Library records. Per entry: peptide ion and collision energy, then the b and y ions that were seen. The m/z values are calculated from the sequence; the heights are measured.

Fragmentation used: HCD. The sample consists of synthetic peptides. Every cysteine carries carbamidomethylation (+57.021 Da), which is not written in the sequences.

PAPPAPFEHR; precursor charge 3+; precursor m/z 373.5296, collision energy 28
m/z 156.593 (31) y2++
m/z 169.097 (557) b2+
m/z 175.119 (208) y1+
m/z 266.150 (771) b3+
m/z 312.178 (405) y2+
m/z 343.174 (838) y5++
m/z 363.203 (187) b4+
m/z 378.693 (64) y6++
m/z 427.219 (383) y7++
m/z 434.240 (544) b5+
m/z 441.220 (390) y3+
m/z 475.746 (999) y8++
m/z 511.264 (20) y9++
m/z 531.293 (16) b6+
m/z 588.289 (506) y4+
m/z 678.361 (13) b7+
m/z 685.342 (683) y5+
m/z 756.379 (130) y6+
m/z 853.432 (339) y7+

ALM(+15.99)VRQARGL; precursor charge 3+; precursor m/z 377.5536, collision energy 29
m/z 132.102 (19) y1+
m/z 185.128 (67) b2+
m/z 189.123 (14) y2+
m/z 294.170 (5) b5++
m/z 332.164 (8) b3+
m/z 345.224 (9) y3+
m/z 350.714 (43) y6++
m/z 400.248 (232) y7++
m/z 416.262 (22) y4+
m/z 473.766 (999) y8++
m/z 530.308 (492) y9++
m/z 544.320 (43) y5+

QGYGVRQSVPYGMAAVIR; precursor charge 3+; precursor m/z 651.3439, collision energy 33
m/z 175.119 (183) y1+
m/z 186.087 (58) b2+
m/z 288.203 (55) y2+
m/z 387.271 (31) y3+
m/z 438.720 (26) b8++
m/z 458.309 (106) y4+
m/z 489.265 (219) y9++
m/z 529.346 (235) y5+
m/z 536.780 (21) b10++
m/z 660.386 (155) y6+
m/z 717.408 (752) y7+
m/z 724.396 (21) y13++
m/z 789.400 (20) b7+
m/z 802.440 (116) y15++
m/z 876.432 (160) b8+
m/z 880.471 (461) y8+
m/z 883.972 (151) y16++
m/z 912.483 (116) y17++
m/z 975.501 (294) b9+
m/z 977.524 (999) y9+

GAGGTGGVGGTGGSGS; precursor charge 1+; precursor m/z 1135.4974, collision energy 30
m/z 243.109 (26) b4+
m/z 250.103 (38) y3+
m/z 307.125 (24) y4+
m/z 344.156 (45) b5+
m/z 364.146 (146) y5+
m/z 458.199 (59) b7+
m/z 465.194 (191) y6+
m/z 522.215 (231) y7+
m/z 557.268 (234) b8+
m/z 579.237 (999) y8+
m/z 614.289 (115) b9+
m/z 671.311 (104) b10+
m/z 678.305 (287) y9+
m/z 735.327 (264) y10+
m/z 772.358 (134) b11+
m/z 792.348 (304) y11+
m/z 829.380 (81) b12+
m/z 886.401 (47) b13+
m/z 893.396 (124) y12+
m/z 950.417 (94) y13+
m/z 973.433 (82) b14+
m/z 1007.439 (219) y14+
m/z 1030.455 (52) b15+

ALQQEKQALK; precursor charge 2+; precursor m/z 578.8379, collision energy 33
m/z 147.113 (723) y1+
m/z 185.128 (459) b2+
m/z 260.197 (287) y2+
m/z 313.187 (322) b3+
m/z 331.234 (289) y3+
m/z 413.725 (127) b7++
m/z 422.748 (39) y7++
m/z 449.243 (55) b8++
m/z 459.293 (285) y4+
m/z 486.777 (464) y8++
m/z 543.319 (575) y9++
m/z 587.388 (477) y5+
m/z 698.383 (195) b6+
m/z 716.430 (632) y6+
m/z 826.442 (442) b7+
m/z 844.489 (999) y7+
m/z 897.479 (386) b8+
m/z 972.547 (673) y8+
m/z 1010.563 (181) b9+

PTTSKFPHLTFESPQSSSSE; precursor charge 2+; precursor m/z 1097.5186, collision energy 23
m/z 148.060 (21) y1+
m/z 199.108 (54) b2+
m/z 235.092 (73) y2+
m/z 300.155 (56) b3+
m/z 322.124 (41) y3+
m/z 387.187 (97) b4+
m/z 409.157 (35) y4+
m/z 496.189 (145) y5+
m/z 515.282 (336) b5+
m/z 624.247 (40) y6+
m/z 629.335 (28) b11++
m/z 662.351 (488) b6+
m/z 693.856 (19) b12++
m/z 721.300 (999) y7+
m/z 737.372 (32) b13++
m/z 759.404 (46) b7+
m/z 808.332 (617) y8+
m/z 849.928 (280) b15++
m/z 893.444 (320) b16++
m/z 896.462 (215) b8+
m/z 936.960 (280) b17++
m/z 937.375 (86) y9+
m/z 947.945 (88) y17++
m/z 980.476 (436) b18++
m/z 998.468 (175) y18++
m/z 1009.547 (519) b9+
m/z 1023.992 (358) b19++
m/z 1048.992 (94) y19++
m/z 1084.443 (210) y10+
m/z 1110.594 (259) b10+
m/z 1185.491 (245) y11+
m/z 1257.663 (147) b11+
m/z 1298.575 (111) y12+
m/z 1386.705 (362) b12+
m/z 1435.634 (60) y13+
m/z 1473.737 (396) b13+
m/z 1532.686 (369) y14+
m/z 1679.755 (143) y15+
m/z 1698.849 (80) b15+
m/z 1785.881 (25) b16+
m/z 1807.850 (48) y16+

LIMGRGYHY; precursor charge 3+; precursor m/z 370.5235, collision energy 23
m/z 182.081 (25) y1+
m/z 227.175 (46) b2+
m/z 319.140 (18) y2+
m/z 376.677 (39) y6++
m/z 442.198 (999) y7++
m/z 464.745 (4) b8++
m/z 482.203 (1) y3+
m/z 498.740 (493) y8++
m/z 539.225 (3) y4+
m/z 752.347 (17) y6+
m/z 791.423 (2) b7+
m/z 883.388 (9) y7+

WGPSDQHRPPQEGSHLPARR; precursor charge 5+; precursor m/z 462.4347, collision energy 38
m/z 175.119 (999) y1+
m/z 244.108 (31) b2+
m/z 250.159 (530) y4++
m/z 250.489 (44) y6+++
m/z 306.701 (105) y5++
m/z 375.230 (92) y6++
m/z 402.257 (59) y3+
m/z 418.746 (62) y7++
m/z 447.257 (384) y8++
m/z 448.909 (93) y12+++
m/z 499.310 (975) y4+
m/z 500.943 (286) y13+++
m/z 511.778 (215) y9++
m/z 546.629 (296) y14+++
m/z 575.807 (74) y10++
m/z 589.315 (308) y15+++
m/z 612.394 (82) y5+
m/z 624.334 (155) y11++
m/z 627.658 (136) y16+++
m/z 656.668 (442) y17+++
m/z 672.860 (523) y12++

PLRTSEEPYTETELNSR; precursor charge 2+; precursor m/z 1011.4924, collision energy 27
m/z 175.119 (258) y1+
m/z 367.245 (236) b3+
m/z 489.278 (349) y4+
m/z 684.367 (447) b6+
m/z 719.368 (285) y6+
m/z 813.410 (999) b7+
m/z 848.411 (138) y7+
m/z 906.424 (138) y15++
m/z 1073.526 (168) b9+
m/z 1209.575 (871) y10+
m/z 1303.616 (322) b11+
m/z 1338.617 (471) y11+
m/z 1533.707 (287) b13+
m/z 1655.740 (329) y14+

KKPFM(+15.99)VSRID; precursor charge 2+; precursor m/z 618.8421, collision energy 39
m/z 134.045 (999) y1+
m/z 247.129 (812) y2+
m/z 257.197 (494) b2+
m/z 368.687 (55) y6++
m/z 403.230 (84) y3+
m/z 417.731 (109) b7++
m/z 442.221 (106) y7++
m/z 490.262 (274) y4+
m/z 490.747 (275) y8++
m/z 554.795 (150) y9++
m/z 589.330 (484) y5+
m/z 736.366 (413) y6+
m/z 883.434 (341) y7+
m/z 980.487 (528) y8+

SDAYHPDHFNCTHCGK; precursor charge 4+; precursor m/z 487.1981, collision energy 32
m/z 147.113 (191) y1+
m/z 203.066 (503) b2+
m/z 204.134 (199) y2+
m/z 274.103 (111) b3+
m/z 364.165 (333) y3+
m/z 387.496 (69) y9+++
m/z 438.676 (55) y7++
m/z 458.189 (77) y11+++
m/z 501.224 (184) y4+
m/z 503.875 (435) y12+++
m/z 512.210 (161) y8++
m/z 558.230 (90) y13+++
m/z 580.740 (276) y9++
m/z 581.909 (141) y14+++
m/z 602.271 (105) y5+
m/z 620.251 (146) y15+++
m/z 638.253 (123) y10++
m/z 686.780 (999) y11++
m/z 755.309 (185) y12++
m/z 762.302 (90) y6+
m/z 876.345 (217) y7+
m/z 1023.414 (207) y8+

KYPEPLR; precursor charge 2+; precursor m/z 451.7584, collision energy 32
m/z 175.119 (59) y1+
m/z 292.166 (65) b2+
m/z 306.179 (109) y5++
m/z 385.256 (239) y3+
m/z 387.711 (13) y6++
m/z 514.298 (33) y4+
m/z 611.351 (999) y5+
m/z 774.414 (166) y6+